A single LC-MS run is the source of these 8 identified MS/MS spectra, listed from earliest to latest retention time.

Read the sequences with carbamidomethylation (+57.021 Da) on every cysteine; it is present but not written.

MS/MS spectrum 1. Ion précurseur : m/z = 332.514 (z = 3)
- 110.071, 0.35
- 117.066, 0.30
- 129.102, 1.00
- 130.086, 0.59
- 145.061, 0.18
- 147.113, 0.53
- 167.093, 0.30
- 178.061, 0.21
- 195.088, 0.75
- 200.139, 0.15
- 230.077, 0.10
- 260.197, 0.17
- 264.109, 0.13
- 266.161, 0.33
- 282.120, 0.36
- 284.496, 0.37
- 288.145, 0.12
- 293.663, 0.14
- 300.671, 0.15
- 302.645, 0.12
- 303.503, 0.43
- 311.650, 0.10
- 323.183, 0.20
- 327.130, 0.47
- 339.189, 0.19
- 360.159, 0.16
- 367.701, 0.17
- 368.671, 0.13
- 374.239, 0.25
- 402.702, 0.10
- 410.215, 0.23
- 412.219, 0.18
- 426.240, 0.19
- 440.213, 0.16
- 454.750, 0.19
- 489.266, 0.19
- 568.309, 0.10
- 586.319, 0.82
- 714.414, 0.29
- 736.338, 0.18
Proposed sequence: SGHKPDNIK (confidence 0.99)
Theoretical neutral mass: 994.5196 Da
From protein: ATP-dependent translocase ABCB1 (ABCB1, P08183)
Taxon: Homo sapiens
Order taken from the database: none
Labelled peaks: 110.071 immonium H, 117.066 a2, 129.102 y1-H2O, 130.086 y1-NH3, 145.061 b2, 147.113 y1, 167.093 int GH-CO, 195.088 int GH, 230.077 int DN, 260.197 y2, 264.109 b3-H2O, 266.161 int HK, 282.120 b3, 284.496 y7(3+), 293.663 y5(2+), 302.645 b6-H2O(2+), 303.503 y8(3+), 311.650 b6(2+), 323.183 int GHK, 327.130 int PDN, 360.159 b7-NH3(2+), 368.671 b7(2+), 374.239 y3, 410.215 b4, 426.240 y7(2+), 440.213 int PDNI, 454.750 y8(2+), 489.266 y4, 568.309 y5-H2O, 586.319 y5, 714.414 y6, 736.338 b7

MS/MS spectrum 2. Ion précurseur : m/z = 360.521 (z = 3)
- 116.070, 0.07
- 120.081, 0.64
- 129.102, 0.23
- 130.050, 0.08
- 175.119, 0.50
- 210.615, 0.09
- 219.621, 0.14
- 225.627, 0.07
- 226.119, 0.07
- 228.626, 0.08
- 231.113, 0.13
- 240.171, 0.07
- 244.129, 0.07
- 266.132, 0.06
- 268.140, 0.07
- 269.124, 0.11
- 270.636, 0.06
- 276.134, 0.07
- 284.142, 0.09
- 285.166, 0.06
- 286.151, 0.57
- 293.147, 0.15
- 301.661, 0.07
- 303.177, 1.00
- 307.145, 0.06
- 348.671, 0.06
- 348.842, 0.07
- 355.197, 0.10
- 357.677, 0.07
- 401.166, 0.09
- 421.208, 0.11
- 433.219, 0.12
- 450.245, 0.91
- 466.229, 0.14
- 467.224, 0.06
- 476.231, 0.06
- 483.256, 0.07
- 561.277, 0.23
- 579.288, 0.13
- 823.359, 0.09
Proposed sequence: KKDEEFQR (confidence 0.99)
Theoretical neutral mass: 1078.5407 Da
From protein: Putative divalent cation/proton antiporter TMEM165 (TMEM165, Q9HC07)
Taxon: Homo sapiens
Order taken from the database: D3-E4
Labelled peaks: 120.081 immonium F, 129.102 b2(2+), 175.119 y1, 225.627 y3(2+), 240.171 b2-NH3, 244.129 int KD, 276.134 int FQ, 285.166 y2-H2O, 286.151 y2-NH3, 303.177 y2, 307.145 b5-NH3(2+), 355.197 b3-NH3, 433.219 y3-NH3, 450.245 y3, 467.224 y7-H2O(2+), 476.231 y7(2+), 483.256 b4-H2O, 561.277 y4-H2O, 579.288 y4, 823.359 y6

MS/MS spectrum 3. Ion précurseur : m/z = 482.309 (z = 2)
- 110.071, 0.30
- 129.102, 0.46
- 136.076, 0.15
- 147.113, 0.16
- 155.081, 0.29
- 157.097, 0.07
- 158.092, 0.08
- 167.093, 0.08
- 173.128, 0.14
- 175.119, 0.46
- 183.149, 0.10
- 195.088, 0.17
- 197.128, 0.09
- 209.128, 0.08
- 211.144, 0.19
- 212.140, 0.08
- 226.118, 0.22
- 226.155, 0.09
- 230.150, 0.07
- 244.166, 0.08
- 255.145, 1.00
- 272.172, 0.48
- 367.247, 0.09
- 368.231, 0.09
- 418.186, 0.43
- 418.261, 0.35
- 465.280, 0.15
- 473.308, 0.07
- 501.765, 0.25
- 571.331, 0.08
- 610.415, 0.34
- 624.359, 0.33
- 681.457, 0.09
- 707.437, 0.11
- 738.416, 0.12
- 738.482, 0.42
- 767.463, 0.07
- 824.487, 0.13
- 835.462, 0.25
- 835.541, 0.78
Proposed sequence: KPQKPIPR (confidence 0.99)
Theoretical neutral mass: 962.6025 Da
Order taken from the database: Q3-I6
Labelled peaks: 158.092 y1-NH3, 175.119 y1, 209.128 b2-NH3, 226.155 b2, 255.145 y2-NH3, 272.172 y2, 367.247 y3-H2O, 368.231 y3-NH3, 418.261 y7(2+), 465.280 b4-NH3, 473.308 precursor-H2O(2+)

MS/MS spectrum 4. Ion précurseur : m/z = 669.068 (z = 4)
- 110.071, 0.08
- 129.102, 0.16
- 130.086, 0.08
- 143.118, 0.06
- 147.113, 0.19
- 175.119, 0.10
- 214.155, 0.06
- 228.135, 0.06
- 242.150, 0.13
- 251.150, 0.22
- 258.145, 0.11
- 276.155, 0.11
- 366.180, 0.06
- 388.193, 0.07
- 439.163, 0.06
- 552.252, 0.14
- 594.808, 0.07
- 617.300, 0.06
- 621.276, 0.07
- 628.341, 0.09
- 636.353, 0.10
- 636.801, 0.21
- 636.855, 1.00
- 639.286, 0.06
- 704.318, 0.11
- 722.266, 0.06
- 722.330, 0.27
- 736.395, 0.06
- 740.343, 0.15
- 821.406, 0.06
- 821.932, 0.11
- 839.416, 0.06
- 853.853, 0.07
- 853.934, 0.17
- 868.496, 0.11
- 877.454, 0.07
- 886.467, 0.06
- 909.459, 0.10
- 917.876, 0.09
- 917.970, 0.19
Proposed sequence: LHDGESTVQGNSM[Oxidation]LEDRPTSNLEK (confidence 0.90)
Theoretical neutral mass: 2672.2348 Da
From protein: Unconventional myosin-VIIa (MYO7A, Q13402)
Taxon: Homo sapiens
Order taken from the database: L1-H2, G4-E5, T7-L14, E15-L22
Labelled peaks: 110.071 immonium H, 129.102 y1-H2O, 130.086 y1-NH3, 147.113 y1, 251.150 b2, 258.145 y2-H2O, 276.155 y2, 366.180 b3, 439.163 int HDGE, 552.252 b5, 594.808 y10(2+), 621.276 b6-H2O, 639.286 b6, 722.330 b7-H2O

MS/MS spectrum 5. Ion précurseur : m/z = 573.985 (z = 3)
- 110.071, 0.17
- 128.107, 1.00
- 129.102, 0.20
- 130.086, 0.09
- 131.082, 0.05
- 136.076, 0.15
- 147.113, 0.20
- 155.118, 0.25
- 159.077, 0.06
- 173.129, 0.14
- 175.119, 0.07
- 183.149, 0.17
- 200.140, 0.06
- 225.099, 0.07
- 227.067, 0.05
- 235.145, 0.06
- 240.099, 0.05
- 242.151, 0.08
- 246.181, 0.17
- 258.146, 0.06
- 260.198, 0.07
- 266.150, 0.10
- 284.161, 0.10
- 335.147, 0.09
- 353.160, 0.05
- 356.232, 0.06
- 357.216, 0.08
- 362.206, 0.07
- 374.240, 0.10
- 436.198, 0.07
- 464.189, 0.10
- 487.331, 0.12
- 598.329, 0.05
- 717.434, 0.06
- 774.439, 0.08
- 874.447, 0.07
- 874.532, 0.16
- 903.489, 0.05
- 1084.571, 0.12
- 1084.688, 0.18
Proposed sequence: [Acetyl]-LQQSHPLSATQIQVK (confidence 0.90)
Theoretical neutral mass: 1718.9315 Da
From protein: Spectrin alpha chain, non-erythrocytic 1 (SPTAN1, Q13813)
Taxon: Homo sapiens
Order taken from the database: L1-Q2, Q3-I12
Labelled peaks: 110.071 immonium H, 128.107 a1, 129.102 y1-H2O, 130.086 y1-NH3, 131.082 int SA-CO, 147.113 y1, 159.077 int SA, 225.099 int SH, 242.151 int QI, 246.181 y2, 266.150 b2-H2O, 284.161 b2, 356.232 y3-H2O, 357.216 y3-NH3, 374.240 y3

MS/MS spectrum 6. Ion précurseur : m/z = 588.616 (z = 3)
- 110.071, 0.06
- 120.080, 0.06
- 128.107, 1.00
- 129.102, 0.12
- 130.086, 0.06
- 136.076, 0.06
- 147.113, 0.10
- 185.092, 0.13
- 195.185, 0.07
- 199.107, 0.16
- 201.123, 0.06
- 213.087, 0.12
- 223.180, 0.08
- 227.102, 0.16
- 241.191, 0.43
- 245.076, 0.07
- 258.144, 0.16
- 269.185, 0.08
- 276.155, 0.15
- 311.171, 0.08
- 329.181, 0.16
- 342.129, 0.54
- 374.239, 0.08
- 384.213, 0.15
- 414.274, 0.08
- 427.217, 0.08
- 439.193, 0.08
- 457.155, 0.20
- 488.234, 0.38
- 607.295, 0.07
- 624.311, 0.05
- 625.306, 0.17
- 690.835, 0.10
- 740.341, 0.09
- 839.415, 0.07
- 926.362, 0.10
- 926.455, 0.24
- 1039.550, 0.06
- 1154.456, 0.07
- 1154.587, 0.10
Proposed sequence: [Acetyl]-LLDPEDISVDHPDEK (confidence 0.90)
Theoretical neutral mass: 1762.8261 Da
From protein: Spectrin beta chain, non-erythrocytic 1 (SPTBN1, Q01082)
Taxon: Homo sapiens
Order taken from the database: L1-L2, P4-H11, P12-D13
Labelled peaks: 110.071 immonium H, 128.107 a1, 129.102 y1-H2O, 130.086 y1-NH3, 147.113 y1, 185.092 int DP-CO, 199.107 int PE-CO, 201.123 int IS, 213.087 int DP, 227.102 int PE, 241.191 a2, 245.076 int ED, 258.144 y2-H2O, 269.185 b2, 276.155 y2, 342.129 int DPE, 384.213 b3, 439.193 int SVDH, 457.155 int DPED, 488.234 y4

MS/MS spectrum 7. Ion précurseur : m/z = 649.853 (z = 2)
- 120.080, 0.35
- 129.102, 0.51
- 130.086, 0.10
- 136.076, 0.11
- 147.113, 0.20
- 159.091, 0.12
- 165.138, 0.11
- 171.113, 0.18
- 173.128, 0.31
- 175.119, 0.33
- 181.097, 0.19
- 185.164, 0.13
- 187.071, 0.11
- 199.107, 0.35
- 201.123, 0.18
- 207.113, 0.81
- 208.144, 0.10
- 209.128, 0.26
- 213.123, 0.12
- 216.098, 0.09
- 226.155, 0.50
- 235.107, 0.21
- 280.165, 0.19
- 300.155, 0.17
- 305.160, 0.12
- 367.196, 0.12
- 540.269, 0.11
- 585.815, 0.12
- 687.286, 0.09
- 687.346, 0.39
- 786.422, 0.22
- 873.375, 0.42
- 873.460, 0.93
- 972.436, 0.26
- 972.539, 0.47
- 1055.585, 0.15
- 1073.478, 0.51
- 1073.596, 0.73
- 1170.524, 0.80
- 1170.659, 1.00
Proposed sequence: KPTVSVFSMFR (confidence 0.90)
Theoretical neutral mass: 1297.6853 Da
From protein: ATP-dependent translocase ABCB1 (ABCB1, P08183)
Taxon: Homo sapiens
Order taken from the database: K1-P2, T3-F7, S8-F10
Labelled peaks: 120.080 immonium F, 175.119 y1, 208.144 b2-H2O, 209.128 b2-NH3, 226.155 b2, 305.160 y2-NH3, 540.269 y4

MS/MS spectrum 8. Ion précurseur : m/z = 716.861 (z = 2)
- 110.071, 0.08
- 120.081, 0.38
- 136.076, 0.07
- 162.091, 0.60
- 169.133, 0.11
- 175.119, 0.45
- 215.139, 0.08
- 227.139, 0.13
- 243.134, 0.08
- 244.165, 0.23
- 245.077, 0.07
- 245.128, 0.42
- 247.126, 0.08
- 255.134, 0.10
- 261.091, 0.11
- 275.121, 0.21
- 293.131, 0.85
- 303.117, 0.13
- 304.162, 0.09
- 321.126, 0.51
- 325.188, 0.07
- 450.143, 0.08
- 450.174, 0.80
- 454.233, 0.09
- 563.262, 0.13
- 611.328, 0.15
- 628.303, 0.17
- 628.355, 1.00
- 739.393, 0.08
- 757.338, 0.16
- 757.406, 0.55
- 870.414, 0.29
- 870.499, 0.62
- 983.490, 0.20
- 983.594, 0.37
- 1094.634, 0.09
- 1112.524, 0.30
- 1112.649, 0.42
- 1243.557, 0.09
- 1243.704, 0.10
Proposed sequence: [Acetyl]-FMELLEPLNER (confidence 0.98)
Theoretical neutral mass: 1431.7068 Da
From protein: Spectrin beta chain, non-erythrocytic 1 (SPTBN1, Q01082)
Taxon: Homo sapiens
Order taken from the database: F1-M2, L5-N9
Labelled peaks: 120.081 immonium F, 162.091 a1, 175.119 y1, 215.139 int EL-CO, 243.134 int EL, 261.091 int ME, 293.131 a2, 303.117 b2-H2O, 304.162 y2, 321.126 b2, 325.188 int PLN, 450.174 b3, 454.233 int EPLN, 563.262 b4, 1112.524 b9-NH3

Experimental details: The sample is from Homo sapiens. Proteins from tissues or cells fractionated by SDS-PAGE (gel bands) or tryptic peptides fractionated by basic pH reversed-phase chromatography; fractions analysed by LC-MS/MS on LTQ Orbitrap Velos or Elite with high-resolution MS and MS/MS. Recorded for this sample: clinical group: histologically normal; time: adult; material: adrenal gland; extract: SDS-PAGE gel protein fractionation; method: gel fractionation, LTQ Orbitrap Elite; fraction: 04. Cleavage enzyme: trypsin. MS2 fragmentation method: HCD.